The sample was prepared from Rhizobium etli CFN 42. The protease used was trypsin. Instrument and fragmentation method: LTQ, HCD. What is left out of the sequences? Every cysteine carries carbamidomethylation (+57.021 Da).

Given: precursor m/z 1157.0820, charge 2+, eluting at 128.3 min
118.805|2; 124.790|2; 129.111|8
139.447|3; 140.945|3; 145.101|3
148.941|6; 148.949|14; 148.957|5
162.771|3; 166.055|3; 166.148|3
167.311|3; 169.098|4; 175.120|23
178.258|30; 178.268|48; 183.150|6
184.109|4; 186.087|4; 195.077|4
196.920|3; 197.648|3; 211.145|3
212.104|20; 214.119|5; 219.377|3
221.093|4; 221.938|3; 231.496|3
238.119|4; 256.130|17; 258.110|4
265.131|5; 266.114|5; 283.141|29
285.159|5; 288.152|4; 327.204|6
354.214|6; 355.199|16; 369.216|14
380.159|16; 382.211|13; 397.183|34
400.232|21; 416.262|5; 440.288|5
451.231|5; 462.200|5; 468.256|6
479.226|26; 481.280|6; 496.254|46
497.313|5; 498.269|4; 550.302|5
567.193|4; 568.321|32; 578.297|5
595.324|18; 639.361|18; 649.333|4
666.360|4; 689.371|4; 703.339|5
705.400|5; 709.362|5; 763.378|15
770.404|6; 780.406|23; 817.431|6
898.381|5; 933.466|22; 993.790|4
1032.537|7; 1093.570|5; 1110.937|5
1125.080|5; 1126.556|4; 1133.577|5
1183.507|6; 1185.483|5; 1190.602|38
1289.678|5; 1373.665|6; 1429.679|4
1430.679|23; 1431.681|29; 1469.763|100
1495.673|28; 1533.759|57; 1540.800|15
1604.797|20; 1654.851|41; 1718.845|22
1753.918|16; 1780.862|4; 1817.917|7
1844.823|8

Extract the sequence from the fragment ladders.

Precursor: m/z 1157.0820; charge: 2+; neutral mass: 2312.149 Da.

Starting from water plus a proton (19.018), the y series reads from the C-terminus:
y1 175.120: +156.102 = R
y 400.232: +225.112 = a gap that fits P + Q (order open)
y 568.321: +168.089 = a gap that fits A + P (order open)
y 639.361: +71.040 = A
y 770.404: +131.043 = M
y 933.466: +163.062 = Y
y 1032.537: +99.071 = V
y 1133.577: +101.040 = T
y 1190.602: +57.025 = G
y 1289.678: +99.076 = V
y 1533.759: +244.081 = a gap that fits D + E, or M(+15.99) + P (order open)
y 1604.797: +71.038 = A
y 1718.845: +114.048 = N
y 1817.917: +99.072 = V
From the last y ion up to MH+: 495.24 = a gap, not read here

b-ion series, N-terminus onward, starting at 1.007 (a proton):
b2 212.104: +211.097 = a gap that fits N + P (order open)
b3 283.141: +71.037 = A
b4 397.183: +114.042 = N
b5 496.254: +99.071 = V
b6 595.324: +99.070 = V
b7 709.362: +114.038 = N
b8 780.406: +71.044 = A

What the steps support is (211.097 Da)ANVVNA(244.081 Da)VGTVYMA(168.089 Da)(225.112 Da)R; they leave the rest open.

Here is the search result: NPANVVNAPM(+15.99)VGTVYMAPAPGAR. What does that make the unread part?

Gap 211.097 -> NP (211.096)
Gap 244.081 -> PM(+15.99) (244.088)
Gap 168.089 -> PA (168.090)
Gap 225.112 -> PGA (225.111)
Calculated mass 2312.141 Da; observed 2312.149 Da.

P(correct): 99%
Peak labels: 169.10 (int(PA)), 175.12 (y1), 184.11 (a2), 186.09 (int(AN)), 195.08 (b2-NH3), 212.10 (b2), 214.12 (int(NV)), 265.13 (b3-H2O), 266.11 (b3-NH3), 283.14 (b3), 285.16 (int(ANV)), 380.16 (b4-NH3), 382.21 (int(PANV)), 397.18 (b4), 400.23 (y4), 468.26 (a5), 479.23 (b5-NH3), 481.28 (int(PANVV)), 496.25 (b5), 568.32 (y6), 578.30 (b6-NH3), 595.32 (b6), 639.36 (y7), 709.36 (b7), 763.38 (b8-NH3), 770.40 (y8), 780.41 (b8), 933.47 (y9), 1032.54 (y10), 1125.08 (parent-CH4SO++), 1133.58 (y11), 1190.60 (y12), 1289.68 (y13), 1469.76 (y15-CH4SO), 1533.76 (y15), 1540.80 (y16-CH4SO), 1604.80 (y16), 1654.85 (y17-CH4SO), 1718.85 (y17), 1753.92 (y18-CH4SO), 1817.92 (y18)